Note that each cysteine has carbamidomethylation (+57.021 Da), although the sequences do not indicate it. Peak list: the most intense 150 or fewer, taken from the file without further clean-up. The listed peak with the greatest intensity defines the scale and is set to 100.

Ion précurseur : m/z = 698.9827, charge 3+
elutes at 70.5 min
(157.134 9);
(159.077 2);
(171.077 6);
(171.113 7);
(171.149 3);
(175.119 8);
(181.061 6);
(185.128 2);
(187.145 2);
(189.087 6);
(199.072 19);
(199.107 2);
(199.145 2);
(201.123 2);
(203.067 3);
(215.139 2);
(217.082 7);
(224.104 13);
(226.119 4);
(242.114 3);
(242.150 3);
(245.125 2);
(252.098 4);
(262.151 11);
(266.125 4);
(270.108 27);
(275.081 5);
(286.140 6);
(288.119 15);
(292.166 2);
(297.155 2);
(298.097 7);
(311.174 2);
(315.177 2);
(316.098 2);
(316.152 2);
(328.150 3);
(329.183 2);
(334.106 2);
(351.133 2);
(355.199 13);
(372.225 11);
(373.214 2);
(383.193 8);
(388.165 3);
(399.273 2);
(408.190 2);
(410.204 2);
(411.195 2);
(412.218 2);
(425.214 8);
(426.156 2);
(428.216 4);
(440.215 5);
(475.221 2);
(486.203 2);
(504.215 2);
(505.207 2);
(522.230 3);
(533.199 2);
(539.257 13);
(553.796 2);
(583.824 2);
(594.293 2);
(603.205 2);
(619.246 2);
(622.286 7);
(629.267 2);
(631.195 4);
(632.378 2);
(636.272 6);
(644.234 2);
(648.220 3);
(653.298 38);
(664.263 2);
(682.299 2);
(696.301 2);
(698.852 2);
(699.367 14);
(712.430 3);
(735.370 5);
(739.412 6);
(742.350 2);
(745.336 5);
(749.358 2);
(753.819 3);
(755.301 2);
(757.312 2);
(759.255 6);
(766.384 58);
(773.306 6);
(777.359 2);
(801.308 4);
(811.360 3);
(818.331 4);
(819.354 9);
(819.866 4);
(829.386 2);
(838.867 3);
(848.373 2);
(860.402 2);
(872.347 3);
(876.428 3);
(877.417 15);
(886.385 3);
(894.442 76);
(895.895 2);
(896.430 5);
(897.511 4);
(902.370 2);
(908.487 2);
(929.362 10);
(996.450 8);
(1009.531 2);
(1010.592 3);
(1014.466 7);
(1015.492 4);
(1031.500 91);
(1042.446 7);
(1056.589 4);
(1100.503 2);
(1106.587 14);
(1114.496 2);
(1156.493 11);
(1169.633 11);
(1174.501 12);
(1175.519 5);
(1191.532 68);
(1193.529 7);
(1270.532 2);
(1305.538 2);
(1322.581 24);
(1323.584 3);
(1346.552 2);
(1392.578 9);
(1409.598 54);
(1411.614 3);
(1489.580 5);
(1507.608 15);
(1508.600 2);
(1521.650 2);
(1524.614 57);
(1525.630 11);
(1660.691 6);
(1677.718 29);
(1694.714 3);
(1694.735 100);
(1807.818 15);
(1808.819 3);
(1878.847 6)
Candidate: ESAIGIDSMCHQLNNYSR
Certainty: 99%
Other possibilities: none
Mods: only the fixed ones
Elemental formula: C85H135N27O31S2
Error: +0.2 ppm
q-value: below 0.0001
Observed mass: 2093.926 Da
Order not shown by the fragments: E1-S2, I6-D7
Ions assigned: 157.134 (internal AI-CO), 159.077 (internal SA), 171.113 (internal IG), 175.119 (y1), 185.128 (internal AI), 189.087 (a2), 199.072 (b2-H2O), 203.067 (internal DS), 217.082 (b2), 242.150 (internal QL), 245.125 (y2-NH3), 262.151 (y2), 266.125 (internal HQ), 270.108 (b3-H2O), 286.140 (internal GID), 288.119 (b3), 298.097 (internal CH), 316.098 (internal DSM-H2O), 316.152 (internal IDS), 329.183 (internal SAIG), 334.106 (internal DSM), 383.193 (b4-H2O), 408.190 (y3-NH3), 425.214 (y3), 426.156 (internal CHQ), 440.215 (b5-H2O), 522.230 (y4-NH3), 539.257 (y4), 636.272 (y5-NH3), 653.298 (y5), 696.301 (y11-H2O++), 749.358 (y6-NH3), 753.819 (y12-H2O++), 766.384 (y6), 819.354 (y13++), 838.867 (y14-H2O++), 876.428 (y7-H2O), 877.417 (y7-NH3), 894.442 (y7), 895.895 (y15-NH3++), 1014.466 (y8-NH3), 1031.500 (y8), 1174.501 (y9-NH3), 1191.532 (y9), 1305.538 (y10-NH3), 1322.581 (y10), 1323.584 (y10 iso1), 1392.578 (y11-NH3), 1409.598 (y11), 1507.608 (y12-NH3), 1508.600 (y12-NH3 iso1), 1677.718 (y14-NH3), 1694.735 (y14), 1807.818 (y15), 1808.819 (y15 iso1), 1878.847 (y16)

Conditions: Recorded for this sample: organism: Cuerna striata; material: spermatostyles (pooled from several males); extract: SDS-PAGE gel slice, in-gel tryptic digest; fraction: gel slice 2. The protein sample was treated with trypsin for digestion. Spectrometer: Orbitrap Fusion Lumos.